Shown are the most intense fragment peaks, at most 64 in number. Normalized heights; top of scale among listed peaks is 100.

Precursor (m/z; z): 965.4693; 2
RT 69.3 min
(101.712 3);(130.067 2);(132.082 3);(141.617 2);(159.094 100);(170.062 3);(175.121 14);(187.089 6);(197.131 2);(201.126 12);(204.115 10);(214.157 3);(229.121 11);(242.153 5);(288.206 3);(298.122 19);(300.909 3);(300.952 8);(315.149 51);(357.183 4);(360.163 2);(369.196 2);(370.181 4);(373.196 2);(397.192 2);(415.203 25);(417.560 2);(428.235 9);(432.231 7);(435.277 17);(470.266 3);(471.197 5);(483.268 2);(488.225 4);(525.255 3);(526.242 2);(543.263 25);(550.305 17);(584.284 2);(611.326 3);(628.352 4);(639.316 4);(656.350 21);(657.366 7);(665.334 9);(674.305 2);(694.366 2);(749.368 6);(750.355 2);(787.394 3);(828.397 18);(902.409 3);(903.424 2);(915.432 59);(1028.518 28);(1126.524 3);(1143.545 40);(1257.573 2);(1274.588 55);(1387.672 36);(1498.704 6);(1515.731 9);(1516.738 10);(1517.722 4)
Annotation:
- 159.094: immonium W
- 175.121: y(1)
- 201.126: a(2)
- 214.157: internal QL-CO
- 229.121: b(2)
- 242.153: internal QL
- 288.206: y(2)
- 315.149: internal WQ
- 360.163: internal LMD
- 373.196: internal QLM
- 397.192: b(3)-H2O
- 415.203: b(3)
- 428.235: internal LWQ
- 435.277: y(3)
- 488.225: internal QLMD
- 525.255: b(4)-H2O
- 543.263: b(4)
- 550.305: y(4)
- 628.352: a(5)
- 639.316: b(5)-NH3
- 656.350: b(5)
- 665.334: y(5)
- 749.368: y(12)-H2O++
- 787.394: b(6)
- 828.397: y(6)
- 915.432: y(7)
- 1028.518: y(8)
- 1126.524: y(9)-NH3
- 1143.545: y(9)
- 1274.588: y(10)
- 1387.672: y(11)
- 1498.704: y(12)-NH3
- 1515.731: y(12)
- 1516.738: y(12) M+1
Hits:
  DLWQLMDISYDDFIR - confident
Molecular formula: C88H128N20O27S; Monoisotopic mass: 1928.8978 Da; Precursor error: +13.6 ppm; Bonds covered: 13 of 14; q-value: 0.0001; Observed mass: 1928.924 Da; Residues the ladder does not order: D1-L2

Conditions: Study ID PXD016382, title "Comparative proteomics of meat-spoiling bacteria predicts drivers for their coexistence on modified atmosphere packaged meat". Sample conditions: material: bacterial cells; medium: meat simulation medium; time: exponential growth phase. Digestion of the proteins employed trypsin. Mass spectrometer Q Exactive HF-X, fragmentation HCD.